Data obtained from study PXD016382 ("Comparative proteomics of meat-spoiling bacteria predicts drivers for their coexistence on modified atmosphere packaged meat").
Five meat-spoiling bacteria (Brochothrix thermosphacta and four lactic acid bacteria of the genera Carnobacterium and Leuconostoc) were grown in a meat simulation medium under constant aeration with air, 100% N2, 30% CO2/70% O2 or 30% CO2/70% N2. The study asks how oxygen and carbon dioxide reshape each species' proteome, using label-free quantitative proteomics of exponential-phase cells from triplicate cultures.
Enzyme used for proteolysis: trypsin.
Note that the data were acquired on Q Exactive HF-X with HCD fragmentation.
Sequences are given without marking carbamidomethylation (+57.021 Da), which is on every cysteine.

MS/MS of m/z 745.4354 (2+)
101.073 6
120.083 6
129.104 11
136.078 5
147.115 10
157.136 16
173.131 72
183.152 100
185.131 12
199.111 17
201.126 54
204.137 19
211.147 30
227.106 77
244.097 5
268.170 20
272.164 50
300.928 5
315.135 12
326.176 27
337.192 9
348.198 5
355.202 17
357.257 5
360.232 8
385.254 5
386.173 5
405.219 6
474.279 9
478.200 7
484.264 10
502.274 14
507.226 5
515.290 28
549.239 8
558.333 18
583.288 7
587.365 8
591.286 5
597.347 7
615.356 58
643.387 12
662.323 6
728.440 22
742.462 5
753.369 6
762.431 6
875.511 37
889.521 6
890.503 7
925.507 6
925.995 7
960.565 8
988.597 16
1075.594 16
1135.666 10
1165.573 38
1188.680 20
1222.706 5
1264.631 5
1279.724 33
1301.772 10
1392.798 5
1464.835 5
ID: PIGSFIFLGPTGVGK, 0.50; else PLGSFLFLGPTGVGK, 0.50
I/L variants: identical fragment masses.
Neutral mass: 1488.856 Da
Fragment matches under the best match:
120.08,immonium F
129.10,y1-H2O+
147.12,y1+
183.15,a2+
199.11,internal PT
204.14,y2+
211.15,b2+
268.17,b3+
337.19,b4-H2O+
348.20,internal SFI
355.20,b4+
360.23,y4+
405.22,internal IGSF
474.28,a5+
484.26,b5-H2O+
502.27,b5+
558.33,y6+
587.37,a6+
597.35,b6-H2O+
615.36,b6+
728.44,y8+
762.43,b7+
875.51,b8+
988.60,y10+
1135.67,y11+
1222.71,y12+
1279.72,y13+
1392.80,y14+